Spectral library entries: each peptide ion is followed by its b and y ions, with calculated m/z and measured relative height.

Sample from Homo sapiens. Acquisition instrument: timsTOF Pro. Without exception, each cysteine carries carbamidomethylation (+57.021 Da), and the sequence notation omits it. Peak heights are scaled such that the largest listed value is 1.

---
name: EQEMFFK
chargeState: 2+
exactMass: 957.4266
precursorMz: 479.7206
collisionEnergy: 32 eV
MZ: [294.1812,441.2496,572.2901,701.3327,829.3913]
RelativeIntensity: [1.000,0.427,0.695,0.427,0.768]
annotation: ["y2","y3","y4","y5","y6"]

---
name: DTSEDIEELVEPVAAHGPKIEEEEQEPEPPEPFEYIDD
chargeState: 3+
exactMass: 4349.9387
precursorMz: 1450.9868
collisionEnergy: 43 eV
MZ: [661.2675,898.3829,1221.5310,1260.5477,1447.6263,1452.6671,1565.7147]
RelativeIntensity: [1.000,0.744,0.780,0.110,0.402,0.708,0.110]
annotation: ["b6","y7","y10","b11","y12","b26^2","b28^2"]

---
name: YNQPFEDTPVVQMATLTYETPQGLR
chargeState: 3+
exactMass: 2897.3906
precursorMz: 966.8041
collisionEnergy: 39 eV
MZ: [345.2245,406.1721,570.3358,671.3835,800.4261,854.4404,894.3629,963.4894,995.4105,1064.5371,1177.6212,1191.5317,1247.1201,1418.6587]
RelativeIntensity: [0.644,0.700,0.522,0.767,0.799,0.533,0.433,0.733,0.889,1.000,0.778,0.767,0.744,0.477]
annotation: ["y3","b3","y5","y6","y7","y15^2","b7","y8","b8","y9","y10","b10","y22^2","b12"]

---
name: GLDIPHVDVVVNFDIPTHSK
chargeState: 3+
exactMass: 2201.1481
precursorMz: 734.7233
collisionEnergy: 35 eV
MZ: [286.1397,472.2514,472.7455,496.2766,569.3042,579.3011,628.8353,629.8431,682.3882,732.4039,797.4152,847.4308,902.4730,944.4836,946.4993,1016.5286,1045.5676,1058.5265,1258.6790]
RelativeIntensity: [1.000,0.313,0.572,0.317,0.226,0.568,0.354,0.420,0.255,0.342,0.568,0.342,0.247,0.103,0.247,0.535,0.095,0.276,0.049]
annotation: ["b3","y4","y8^2","b5","y5","y10^2","y11^2","b12^2","y6","b7","y7","b8","y16^2","y8","b9","y18^2","b10","y9","b12"]

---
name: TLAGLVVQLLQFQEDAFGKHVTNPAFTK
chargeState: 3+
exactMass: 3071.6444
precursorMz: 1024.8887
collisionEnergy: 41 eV
MZ: [215.1390,343.1976,395.2289,456.2816,555.3501,563.3188,654.4185,709.3830,766.8964,778.4094,782.4771,895.5612,968.9813,1033.0105,1089.5526,1136.7037,1146.0946,1210.1239,1259.6581,1309.1923]
RelativeIntensity: [0.600,0.564,0.279,1.000,0.443,0.571,0.643,0.886,0.521,0.407,0.586,0.500,0.393,0.064,0.579,0.657,0.364,0.650,0.622,0.679]
annotation: ["b2","b4","y3","b5","b6","y5","b7","y13^2","y14^2","y7","b8","b9","y17^2","y18^2","y19^2","b11","y20^2","y21^2","y22^2","y23^2"]

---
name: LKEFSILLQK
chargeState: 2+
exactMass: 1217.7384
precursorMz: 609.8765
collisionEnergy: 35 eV
MZ: [388.2554,501.3395,518.2973,701.4556,718.4134,848.5240,944.5815,977.5666]
RelativeIntensity: [1.000,0.650,0.976,0.843,0.422,0.590,0.470,0.783]
annotation: ["y3","y4","b4","y6","b6","y7","b8","y8"]